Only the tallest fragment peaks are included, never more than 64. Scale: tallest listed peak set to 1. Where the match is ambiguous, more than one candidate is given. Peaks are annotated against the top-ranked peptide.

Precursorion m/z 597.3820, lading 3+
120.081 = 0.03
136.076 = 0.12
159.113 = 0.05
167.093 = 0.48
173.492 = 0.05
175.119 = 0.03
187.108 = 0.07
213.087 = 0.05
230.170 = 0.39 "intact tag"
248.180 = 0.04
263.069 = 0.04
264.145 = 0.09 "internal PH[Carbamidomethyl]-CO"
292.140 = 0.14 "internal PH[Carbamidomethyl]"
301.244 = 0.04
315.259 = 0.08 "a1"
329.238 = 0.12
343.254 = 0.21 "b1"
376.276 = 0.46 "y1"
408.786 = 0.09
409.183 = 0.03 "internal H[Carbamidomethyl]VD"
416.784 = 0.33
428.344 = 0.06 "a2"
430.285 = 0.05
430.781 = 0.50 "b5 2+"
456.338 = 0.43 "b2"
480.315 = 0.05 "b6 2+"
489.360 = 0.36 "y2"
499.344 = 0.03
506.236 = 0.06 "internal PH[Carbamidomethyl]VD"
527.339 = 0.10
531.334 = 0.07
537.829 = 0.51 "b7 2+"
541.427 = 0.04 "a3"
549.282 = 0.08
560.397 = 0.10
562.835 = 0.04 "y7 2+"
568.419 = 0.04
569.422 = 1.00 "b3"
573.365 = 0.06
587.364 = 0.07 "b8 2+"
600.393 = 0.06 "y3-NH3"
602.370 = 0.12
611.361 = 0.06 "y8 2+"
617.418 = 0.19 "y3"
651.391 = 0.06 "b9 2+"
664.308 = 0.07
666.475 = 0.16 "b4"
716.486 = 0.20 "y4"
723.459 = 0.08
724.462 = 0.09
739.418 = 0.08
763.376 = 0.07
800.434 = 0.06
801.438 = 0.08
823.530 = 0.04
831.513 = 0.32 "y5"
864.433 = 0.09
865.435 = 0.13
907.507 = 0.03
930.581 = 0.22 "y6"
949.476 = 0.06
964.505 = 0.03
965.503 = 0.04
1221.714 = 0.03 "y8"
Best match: [TMT6plex]-LILPH[Carbamidomethyl]VDVQLK[TMT6plex]
Chance of being right: 90%
Other contenders: n/a
Molecular formula: C78[13C]8H146N18[15N]2O20; Bonds covered: 10 of 10; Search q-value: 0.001; Precursor neutral mass: 1789.124 Da; Order taken from the database: none

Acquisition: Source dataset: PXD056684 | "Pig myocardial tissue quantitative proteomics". Source organism: Sus scrofa domesticus. Conditions of this sample: strain: Large White; material: myocardial tissue. The proteins were cleaved with trypsin. The instrument in this experiment was Orbitrap Fusion; ions were fragmented by HCD.